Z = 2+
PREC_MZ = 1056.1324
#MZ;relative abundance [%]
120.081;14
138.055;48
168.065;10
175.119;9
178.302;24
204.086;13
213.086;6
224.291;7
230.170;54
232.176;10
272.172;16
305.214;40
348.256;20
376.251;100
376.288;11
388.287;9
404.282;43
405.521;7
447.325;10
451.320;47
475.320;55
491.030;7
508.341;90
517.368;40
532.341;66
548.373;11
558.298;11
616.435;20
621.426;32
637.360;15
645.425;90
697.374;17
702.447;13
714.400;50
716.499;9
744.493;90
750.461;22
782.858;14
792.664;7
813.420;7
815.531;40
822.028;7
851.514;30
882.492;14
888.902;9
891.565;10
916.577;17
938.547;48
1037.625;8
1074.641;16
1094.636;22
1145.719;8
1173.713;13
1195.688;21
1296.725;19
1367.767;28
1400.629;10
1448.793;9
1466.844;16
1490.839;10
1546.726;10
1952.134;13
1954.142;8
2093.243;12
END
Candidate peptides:
- [TMTpro]-AVGIVATTGVSTEIGK[TMTpro] (confidence 99%)
Modifications: a TMTpro tag on the N-terminus and a TMTpro tag on K16 | Mass error: +0.4 ppm | Explained intensity: 62% | Cleavages seen: 15 of 15 | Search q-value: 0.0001 | Precursor neutral mass: 2110.250 Da | Stretches of unproven order: none
Assignments: 305.214 cleaved tag, 348.256 a1, 376.251 b1, 447.325 a2, 451.320 y1, 475.320 b2, 508.341 y2, 532.341 b3, 621.426 y3, 645.425 b4, 716.499 a5, 744.493 b5, 750.461 y4, 815.531 b6, 851.514 y5, 916.577 b7, 938.547 y6, 1037.625 y7, 1074.641 b9, 1094.636 y8, 1145.719 a10, 1173.713 b10, 1195.688 y9, 1296.725 y10, 1367.767 y11, 1466.844 y12, 1490.839 b13

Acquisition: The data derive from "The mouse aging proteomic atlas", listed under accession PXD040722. The sample is from Mus musculus. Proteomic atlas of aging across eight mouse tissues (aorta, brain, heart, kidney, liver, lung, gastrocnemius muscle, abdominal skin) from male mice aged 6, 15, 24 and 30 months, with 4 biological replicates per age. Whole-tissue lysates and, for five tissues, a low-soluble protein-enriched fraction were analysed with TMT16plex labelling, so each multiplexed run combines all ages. Recorded for this sample: strain: C57BL/6J; genotype: wild type; mixed in run: ages 6, 15, 24 and 30 months. Digestion: trypsin. Acquisition instrument: Orbitrap Fusion Lumos.